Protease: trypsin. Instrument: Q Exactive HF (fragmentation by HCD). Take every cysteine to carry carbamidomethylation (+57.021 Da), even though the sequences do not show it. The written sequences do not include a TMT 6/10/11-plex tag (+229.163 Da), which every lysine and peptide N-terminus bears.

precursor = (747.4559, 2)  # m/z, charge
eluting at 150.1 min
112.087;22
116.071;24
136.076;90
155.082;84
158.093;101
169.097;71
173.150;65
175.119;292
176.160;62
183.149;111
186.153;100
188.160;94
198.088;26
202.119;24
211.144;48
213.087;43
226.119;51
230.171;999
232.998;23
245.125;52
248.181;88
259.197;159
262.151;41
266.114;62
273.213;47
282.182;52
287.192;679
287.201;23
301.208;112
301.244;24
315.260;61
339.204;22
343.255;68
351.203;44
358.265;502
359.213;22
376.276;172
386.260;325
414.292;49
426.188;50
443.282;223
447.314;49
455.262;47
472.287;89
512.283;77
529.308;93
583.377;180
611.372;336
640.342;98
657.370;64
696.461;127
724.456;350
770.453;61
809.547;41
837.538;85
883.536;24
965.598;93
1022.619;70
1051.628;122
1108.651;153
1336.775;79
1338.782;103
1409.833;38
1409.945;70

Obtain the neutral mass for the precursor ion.
Evaluating 2 × (m/z − 1.00728) gives 1492.897 Da.

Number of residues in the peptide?
Residues: 13.

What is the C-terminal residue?
R (arginine).

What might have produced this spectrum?
GVGPALIQGPLSR
ID confidence: 0.99

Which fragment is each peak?
175.119 → y1 +R
262.151 → y2 +S
472.287 → y4 +PL
529.308 → y5 +G
657.370 → y6 +Q
770.453 → y7 +I
883.536 → y8 +L
1051.628 → y10 +PA
1108.651 → y11 +G
287.192 → b1 +G
386.260 → b2 +V
443.282 → b3 +G
611.372 → b5 +PA
724.456 → b6 +L
837.538 → b7 +I
965.598 → b8 +Q
1022.619 → b9 +G
158.093 → y1-NH3
245.125 → y2-NH3
455.262 → y4-NH3
512.283 → y5-NH3
640.342 → y6-NH3
259.197 → a1
358.265 → a2
583.377 → a5
696.461 → a6
809.547 → a7
155.082 → GP internal
169.097 → PA internal
183.149 → PL-CO internal
211.144 → PL internal
226.119 → GPA internal
282.182 → PAL internal
339.204 → GPAL internal
112.087 → immonium R-NH3
230.171 → cleaved tag

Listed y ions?
y1, y2, y4, y5, y6, y7, y8, y10 and y11.